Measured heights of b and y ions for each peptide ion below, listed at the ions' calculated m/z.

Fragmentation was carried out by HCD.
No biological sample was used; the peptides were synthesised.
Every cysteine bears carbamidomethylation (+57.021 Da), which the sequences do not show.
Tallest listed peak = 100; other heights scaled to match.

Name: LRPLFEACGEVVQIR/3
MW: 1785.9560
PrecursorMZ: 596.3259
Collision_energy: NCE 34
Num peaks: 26
175.119 18 y1
270.192 15 b2
288.203 14 y2
314.202 4 b5^2+
378.724 9 b6^2+
414.242 11 b7^2+
416.262 32 y3
480.329 19 b4
480.750 3 y8^2+
515.330 77 y4
522.768 3 b9^2+
587.290 3 b10^2+
614.398 68 y5
627.398 32 b5
654.324 2 y11^2+
743.441 24 y6
756.440 73 b6
800.462 100 y7
827.477 48 b7
960.493 34 y8
987.508 9 b8
1031.530 15 y9
1044.530 13 b9
1160.573 3 y10
1173.572 24 b10
1272.641 3 b11

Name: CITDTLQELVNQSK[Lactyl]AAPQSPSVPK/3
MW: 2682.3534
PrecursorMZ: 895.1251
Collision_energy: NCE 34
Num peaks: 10
147.113 22 y1
244.166 80 y2
420.235 16 y8^2+
527.319 30 y5
614.351 17 y6
839.462 100 y8
910.499 38 y9
981.536 42 y10
1268.684 17 y12
1396.743 11 y13

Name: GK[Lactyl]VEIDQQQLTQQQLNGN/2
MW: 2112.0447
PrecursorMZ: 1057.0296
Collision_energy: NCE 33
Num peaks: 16
133.061 8 y1
190.082 13 y2
258.145 100 b2
304.125 25 y3
357.213 42 b3
417.209 8 y4
486.256 42 b4
545.268 13 y5
673.326 11 y6
842.425 17 b7
902.433 8 y8
970.484 16 b8
1098.543 16 b9
1211.627 10 b10
1440.733 24 b12
1568.792 8 b13

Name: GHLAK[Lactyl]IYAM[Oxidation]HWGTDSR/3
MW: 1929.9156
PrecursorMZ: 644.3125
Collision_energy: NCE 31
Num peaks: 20
175.119 100 y1
195.088 21 b2
262.151 20 y2
308.172 6 b3
377.178 1 y3
379.209 1 b4
429.696 2 y7^2+
535.247 6 y5
579.325 3 b5
620.264 1 y10^2+
692.409 1 b6
698.845 1 b11^2+
721.326 4 y6
776.864 1 y12^2+
777.880 1 b13^2+
858.385 2 y7
868.925 3 y14^2+
1005.421 1 y8
1076.458 2 y9
1239.521 2 y10

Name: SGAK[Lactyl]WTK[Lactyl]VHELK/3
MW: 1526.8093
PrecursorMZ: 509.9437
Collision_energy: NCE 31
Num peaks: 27
145.061 100 b2
147.113 64 y1
216.098 34 b3
260.197 44 y2
263.653 7 y4^2+
313.187 1 y5^2+
352.174 2 b6^2+
389.239 11 y3
413.245 4 y6^2+
416.214 25 b4
463.769 30 y7^2+
526.298 44 y4
556.809 55 y8^2+
570.296 3 b9^2+
602.293 9 b5
625.367 43 y5
634.817 2 b10^2+
656.867 65 y9^2+
692.385 9 y10^2+
703.341 8 b6
720.896 7 y11^2+
825.483 29 y6
903.457 3 b7
926.531 49 y7
1002.525 2 b8
1112.610 31 y8
1312.726 2 y9

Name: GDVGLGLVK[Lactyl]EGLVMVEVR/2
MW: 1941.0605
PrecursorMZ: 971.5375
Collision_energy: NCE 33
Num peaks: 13
173.056 11 b2
175.119 86 y1
272.124 94 b3
329.146 55 b4
442.230 98 b5
499.251 13 b6
612.335 8 b7
711.404 2 b8
732.407 1 y6
770.426 1 b15^2+
1031.555 6 y9
1231.672 100 y10
1500.845 14 y13

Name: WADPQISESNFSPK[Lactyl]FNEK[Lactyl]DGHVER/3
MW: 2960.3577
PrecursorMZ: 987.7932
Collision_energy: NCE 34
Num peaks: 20
175.119 91 y1
258.124 18 b2
304.162 54 y2
373.151 13 b3
403.230 19 y3
540.289 16 y4
597.310 100 y5
598.262 17 b5
711.346 26 b6
712.337 43 y6
798.378 14 b7
800.392 58 y12^2+
912.453 33 y7
1041.496 29 y8
1155.539 79 y9
1182.559 17 y19^2+
1295.114 13 y21^2+
1302.607 62 y10
1502.723 14 y11
1599.776 94 y12